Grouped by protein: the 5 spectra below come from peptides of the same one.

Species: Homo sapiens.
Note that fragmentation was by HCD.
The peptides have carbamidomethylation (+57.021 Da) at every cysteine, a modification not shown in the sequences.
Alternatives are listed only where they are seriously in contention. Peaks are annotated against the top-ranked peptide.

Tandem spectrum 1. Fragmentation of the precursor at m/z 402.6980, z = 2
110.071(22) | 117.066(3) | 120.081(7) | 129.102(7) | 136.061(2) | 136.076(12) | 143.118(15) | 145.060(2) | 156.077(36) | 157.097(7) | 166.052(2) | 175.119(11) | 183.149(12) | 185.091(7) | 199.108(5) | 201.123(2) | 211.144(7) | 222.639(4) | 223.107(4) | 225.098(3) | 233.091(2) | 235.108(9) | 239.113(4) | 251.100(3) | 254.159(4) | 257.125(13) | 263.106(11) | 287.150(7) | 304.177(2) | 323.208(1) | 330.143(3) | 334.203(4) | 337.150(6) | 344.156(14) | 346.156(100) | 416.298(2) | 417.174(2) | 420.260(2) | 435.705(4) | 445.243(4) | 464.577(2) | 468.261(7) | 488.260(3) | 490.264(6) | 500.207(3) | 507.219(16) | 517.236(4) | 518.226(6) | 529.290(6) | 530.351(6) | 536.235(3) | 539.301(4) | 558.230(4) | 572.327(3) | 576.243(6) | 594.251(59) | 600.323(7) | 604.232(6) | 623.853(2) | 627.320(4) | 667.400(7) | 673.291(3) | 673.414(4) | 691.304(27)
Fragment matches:
- y6²⁺, 346.156
- y5, 594.251
- y1, 156.077
- y6, 691.304
- imm. H, 110.071
- y4, 507.219
- y3, 344.156
- y2, 257.125
- imm. Y, 136.076
- a2, 183.149
- int(PS), 185.091
- int(PS-CO), 157.097
- b2, 211.144
- y6-H2O²⁺, 337.150
- y5-H2O, 576.243
- int(SY-CO), 223.107
- y2-H2O, 239.113
- y6-H2O, 673.291
- int(PSYST), 536.235
- int(SY), 251.100
- int(SY-H2O), 233.091
ID: LPSYSTH
Posterior probability: 0.99
Not ruled out: nothing close

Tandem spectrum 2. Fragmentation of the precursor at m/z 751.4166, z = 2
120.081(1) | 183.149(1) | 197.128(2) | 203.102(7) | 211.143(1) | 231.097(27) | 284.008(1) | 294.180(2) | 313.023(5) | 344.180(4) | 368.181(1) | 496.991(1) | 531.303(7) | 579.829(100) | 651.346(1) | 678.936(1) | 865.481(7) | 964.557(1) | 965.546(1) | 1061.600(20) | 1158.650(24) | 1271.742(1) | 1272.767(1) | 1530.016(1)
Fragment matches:
- y10²⁺, 579.829
- b2, 231.097
- y10, 1158.650
- y9, 1061.600
- y9²⁺, 531.303
- a2, 203.102
- y7, 865.481
- b3, 344.180
- int(PV), 197.128
- int(PPV), 294.180
- int(LP), 211.143
- y11, 1271.742
- int(LP-CO), 183.149
- y5, 651.346
- imm. F, 120.081
ID: TELPPVLTFELSR
Posterior probability: 0.99
Not ruled out: nothing close

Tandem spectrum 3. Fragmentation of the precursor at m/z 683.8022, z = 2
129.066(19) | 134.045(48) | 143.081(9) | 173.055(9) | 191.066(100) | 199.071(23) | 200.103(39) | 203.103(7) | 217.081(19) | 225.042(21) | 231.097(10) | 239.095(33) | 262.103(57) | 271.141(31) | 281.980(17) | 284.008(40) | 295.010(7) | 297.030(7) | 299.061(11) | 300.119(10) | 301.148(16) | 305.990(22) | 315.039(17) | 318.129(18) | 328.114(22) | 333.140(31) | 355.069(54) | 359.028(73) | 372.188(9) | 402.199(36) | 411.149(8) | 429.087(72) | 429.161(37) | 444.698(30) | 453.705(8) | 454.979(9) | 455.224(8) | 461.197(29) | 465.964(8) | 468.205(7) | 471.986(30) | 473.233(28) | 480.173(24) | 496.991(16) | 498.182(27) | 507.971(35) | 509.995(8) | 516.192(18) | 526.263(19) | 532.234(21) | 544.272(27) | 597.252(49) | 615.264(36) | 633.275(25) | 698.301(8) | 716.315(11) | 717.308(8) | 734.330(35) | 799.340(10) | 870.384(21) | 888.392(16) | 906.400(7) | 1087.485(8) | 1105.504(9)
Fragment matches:
- y2, 191.066
- y3, 262.103
- y1, 134.045
- int(AAG), 200.103
- b4-H2O, 429.161
- int(TTAQ), 402.199
- b6-H2O, 615.264
- b7, 734.330
- y4, 333.140
- int(AQA), 271.141
- y5, 461.197
- b6, 633.275
- b2-H2O, 199.071
- b3-H2O, 328.114
- y6, 532.234
- b2, 217.081
- a3, 318.129
- b5-H2O, 516.192
- b9-H2O, 888.392
- int(TAQ), 301.148
- b7-H2O, 716.315
- b11, 1105.504
- y2-H2O, 173.055
- int(TAQA), 372.188
- b11-H2O, 1087.485
- y8-NH3, 717.308
- b9, 906.400
ID: ESETSVTTAQAAGD
Posterior probability: 0.99
Not ruled out: nothing close

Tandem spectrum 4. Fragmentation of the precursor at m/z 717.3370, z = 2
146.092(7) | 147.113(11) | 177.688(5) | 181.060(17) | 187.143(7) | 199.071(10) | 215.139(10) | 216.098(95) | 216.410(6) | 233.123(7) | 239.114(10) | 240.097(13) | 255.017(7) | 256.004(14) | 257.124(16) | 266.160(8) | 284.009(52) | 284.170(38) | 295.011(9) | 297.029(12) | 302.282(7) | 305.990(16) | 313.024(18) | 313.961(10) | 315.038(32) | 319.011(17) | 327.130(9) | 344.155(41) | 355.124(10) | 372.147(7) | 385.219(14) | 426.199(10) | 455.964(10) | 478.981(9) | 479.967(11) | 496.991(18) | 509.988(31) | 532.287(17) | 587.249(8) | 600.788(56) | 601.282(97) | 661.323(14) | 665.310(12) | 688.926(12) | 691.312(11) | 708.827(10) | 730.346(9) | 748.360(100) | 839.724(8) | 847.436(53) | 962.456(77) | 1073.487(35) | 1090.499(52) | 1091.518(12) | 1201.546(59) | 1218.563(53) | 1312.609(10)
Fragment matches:
- y6, 748.360
- y10-NH3²⁺, 601.282
- b2, 216.098
- y8, 962.456
- y10-NH3, 1201.546
- y10-H2O²⁺, 600.788
- y7, 847.436
- y10, 1218.563
- b3, 344.155
- y2, 284.170
- y9-NH3, 1073.487
- y4, 532.287
- int(QQ), 257.124
- y5, 661.323
- y3, 385.219
- y11-NH3²⁺, 665.310
- y1, 147.113
- b2-NH3, 199.071
- precursor-NH3²⁺, 708.827
- int(TH), 239.114
- y6-H2O, 730.346
- b3-NH3, 327.130
- y2-H2O, 266.160
ID: SQQQDVSEFTHK
Posterior probability: 0.99
Not ruled out: nothing close

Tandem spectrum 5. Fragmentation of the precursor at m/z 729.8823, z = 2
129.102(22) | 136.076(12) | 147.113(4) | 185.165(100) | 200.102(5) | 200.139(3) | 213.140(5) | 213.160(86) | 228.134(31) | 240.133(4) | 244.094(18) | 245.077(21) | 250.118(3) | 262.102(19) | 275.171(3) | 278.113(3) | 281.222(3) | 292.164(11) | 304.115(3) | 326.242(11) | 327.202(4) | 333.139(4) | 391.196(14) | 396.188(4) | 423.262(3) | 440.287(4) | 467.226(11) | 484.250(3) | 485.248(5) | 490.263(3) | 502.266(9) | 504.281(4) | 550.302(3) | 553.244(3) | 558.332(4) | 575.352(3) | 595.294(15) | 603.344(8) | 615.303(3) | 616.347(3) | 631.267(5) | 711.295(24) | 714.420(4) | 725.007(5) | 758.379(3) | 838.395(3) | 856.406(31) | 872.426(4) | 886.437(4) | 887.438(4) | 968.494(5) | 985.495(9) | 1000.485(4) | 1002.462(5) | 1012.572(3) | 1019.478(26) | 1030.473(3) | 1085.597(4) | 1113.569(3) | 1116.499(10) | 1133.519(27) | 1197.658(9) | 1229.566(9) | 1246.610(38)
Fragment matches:
- a2, 185.165
- b2, 213.160
- y11, 1246.610
- int(LN), 228.134
- y8, 856.406
- y10, 1133.519
- y9, 1019.478
- y7-NH3, 711.295
- y2-NH3, 245.077
- y2, 262.102
- y2-H2O, 244.094
- int(LNY), 391.196
- imm. Y, 136.076
- b3, 326.242
- int(YK), 292.164
- int(PPSNA), 467.226
- y10-NH3, 1116.499
- y11-NH3, 1229.566
- b11, 1197.658
- b5, 603.344
- y6, 631.267
- y9-NH3, 1002.462
- int(AQ), 200.102
- b6-NH3, 714.420
- int(VLN), 327.202
- b4, 440.287
- y3, 333.139
- int(PPSN), 396.188
- int(NY), 278.113
- int(NY-CO), 250.118
- int(LN-CO), 200.139
- y8-H2O, 838.395
- b9, 1012.572
- int(VLNY), 490.263
- a5, 575.352
- b4-NH3, 423.262
ID: LVLNYKPPSNAQD
Posterior probability: 0.99
Not ruled out: nothing close

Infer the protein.
Ubiquitin carboxyl-terminal hydrolase 25 (USP25, Q9UHP3).

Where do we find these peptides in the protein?
LVLNYKPPSNAQD (196-208), SQQQDVSEFTHK (258-269), TELPPVLTFELSR (364-376), ESETSVTTAQAAGD (724-737), LPSYSTH (1028-1034).

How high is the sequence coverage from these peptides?
Together they cover 59 out of 1055 residues (6%).